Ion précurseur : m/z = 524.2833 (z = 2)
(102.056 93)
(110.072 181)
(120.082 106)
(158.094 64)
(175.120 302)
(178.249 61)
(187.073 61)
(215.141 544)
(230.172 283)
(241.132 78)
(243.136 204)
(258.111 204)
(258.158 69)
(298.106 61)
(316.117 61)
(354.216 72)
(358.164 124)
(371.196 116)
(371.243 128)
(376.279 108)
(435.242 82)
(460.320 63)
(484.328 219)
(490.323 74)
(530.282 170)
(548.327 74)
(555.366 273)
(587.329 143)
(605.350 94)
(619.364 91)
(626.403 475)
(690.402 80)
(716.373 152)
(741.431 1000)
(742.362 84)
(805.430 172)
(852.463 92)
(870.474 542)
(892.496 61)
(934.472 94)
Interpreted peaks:
- 741.43: y7-CH4SO
- 215.14: a2
- 870.47: y8-CH4SO
- 626.40: y6-CH4SO
- 175.12: y1
- 555.37: y5-CH4SO
- 484.33: y4-CH4SO
- 243.14: b2
- 258.11: int DAA
- 805.43: y7
- 371.24: y3-CH4SO
- 358.16: b3
- 371.20: int DAAL
- 934.47: y8
- 102.06: E immonium
- 619.36: y5
- 435.24: y3
- 690.40: y6
- 548.33: y4
- 258.16: y2-CH4SO
- 158.09: y1-NH3
- 298.11: int EDA-H2O
- 316.12: int EDA
Leading candidate: IEDAALLM(ox)R
Confidence: secure, 99%
Also possible: n/a
Modifications: oxidation on M8
Calculated mass: 1046.5430 Da
Protein: CBS domain containing protein (Dhaf_4941, B8G0J8)
Taxon: Desulfitobacterium hafniense
Neutral mass: 1046.552 Da
Order not shown by the fragments: L7-M8

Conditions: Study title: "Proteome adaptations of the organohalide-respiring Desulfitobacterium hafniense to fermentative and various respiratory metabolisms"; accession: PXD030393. Sample species: Desulfitobacterium hafniense DCB-2. Experimental condition: strain: DCB-2; material: cells; extract: OFF-Gel peptide fraction; fraction: 01. The proteins underwent trypsin digestion. Peptides were fragmented with HCD and the spectra were recorded on Orbitrap Fusion Lumos.